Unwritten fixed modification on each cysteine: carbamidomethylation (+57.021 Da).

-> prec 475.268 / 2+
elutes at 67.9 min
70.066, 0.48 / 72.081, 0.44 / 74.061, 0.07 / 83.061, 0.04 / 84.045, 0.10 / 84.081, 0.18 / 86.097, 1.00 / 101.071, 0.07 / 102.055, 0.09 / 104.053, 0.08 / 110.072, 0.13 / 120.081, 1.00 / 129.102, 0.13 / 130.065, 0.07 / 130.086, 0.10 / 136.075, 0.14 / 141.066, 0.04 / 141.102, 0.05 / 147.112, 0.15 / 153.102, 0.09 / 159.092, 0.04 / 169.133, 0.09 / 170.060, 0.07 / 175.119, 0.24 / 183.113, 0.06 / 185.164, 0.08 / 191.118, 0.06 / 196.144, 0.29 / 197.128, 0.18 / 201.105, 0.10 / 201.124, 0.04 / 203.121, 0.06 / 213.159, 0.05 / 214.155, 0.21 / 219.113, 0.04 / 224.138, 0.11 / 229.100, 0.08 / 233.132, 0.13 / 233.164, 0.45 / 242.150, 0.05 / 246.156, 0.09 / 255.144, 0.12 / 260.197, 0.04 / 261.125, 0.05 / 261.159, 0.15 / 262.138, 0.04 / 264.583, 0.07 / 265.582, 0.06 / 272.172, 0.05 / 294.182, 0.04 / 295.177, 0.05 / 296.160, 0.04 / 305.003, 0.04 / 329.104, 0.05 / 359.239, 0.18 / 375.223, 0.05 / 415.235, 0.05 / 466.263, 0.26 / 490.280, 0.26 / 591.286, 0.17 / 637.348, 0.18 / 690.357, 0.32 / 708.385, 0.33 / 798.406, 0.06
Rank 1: QLAFMLAR
Match probability: 99%
Backbone bonds with an ion: 6 of 7
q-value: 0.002
Neutral mass: 948.521 Da
Stretches of unproven order: Q1-L2
Ion assignments: immonium Q-NH3 = 84.05, immonium L/I = 86.10, a1 = 101.07, immonium M = 104.05, immonium F = 120.08, y1 = 175.12, internal AF-CO = 191.12, a2 = 214.16, internal AF = 219.11, b2-H2O = 224.14, b2 = 242.15, y2 = 246.16, b3-H2O = 295.18, b3-NH3 = 296.16, y3 = 359.24, precursor-H2O 2+ = 466.26, y4 = 490.28, y5 = 637.35, y6 = 708.39

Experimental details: Digestion: trypsin. MS2 spectra: HCD, acquired on Q Exactive HF-X.